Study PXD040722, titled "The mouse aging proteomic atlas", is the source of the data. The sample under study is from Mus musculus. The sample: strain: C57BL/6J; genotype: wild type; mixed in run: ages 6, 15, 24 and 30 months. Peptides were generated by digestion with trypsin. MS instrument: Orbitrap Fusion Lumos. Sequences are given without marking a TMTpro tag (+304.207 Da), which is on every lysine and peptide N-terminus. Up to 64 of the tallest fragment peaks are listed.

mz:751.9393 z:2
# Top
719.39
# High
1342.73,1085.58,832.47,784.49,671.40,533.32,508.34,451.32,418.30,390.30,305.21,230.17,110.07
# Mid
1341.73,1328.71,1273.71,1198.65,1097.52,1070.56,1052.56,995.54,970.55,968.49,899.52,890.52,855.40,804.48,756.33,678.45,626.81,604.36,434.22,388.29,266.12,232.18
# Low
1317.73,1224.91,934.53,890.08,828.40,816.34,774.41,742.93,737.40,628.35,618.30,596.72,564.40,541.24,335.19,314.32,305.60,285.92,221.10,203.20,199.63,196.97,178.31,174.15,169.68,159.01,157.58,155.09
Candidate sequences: {"IDADIYGK": "firm, 99%"}
Mods: only the fixed ones
Chemical formula: C56[13C]14H113N11[15N]4O20
Precursor mass error: +0.2 ppm
Bonds covered: 7 of 7
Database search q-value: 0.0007
Source protein: Titin (Ttn, A2ASS6)
Position in protein: 24352-24359
Protein's organism: Mus musculus
Fragment matches: y1 451.32 | y2 508.34 | y3 671.40 | y4 784.49 | y5 899.52 | y6 970.55 | y7 1085.58 | b1 418.30 | b2 533.32 | b3 604.36 | b4 719.39 | b5 832.47 | b6 995.54 | b7 1052.56 | a1 390.30 | a5 804.48 | p-H2O++ 742.93 | tag ion 305.21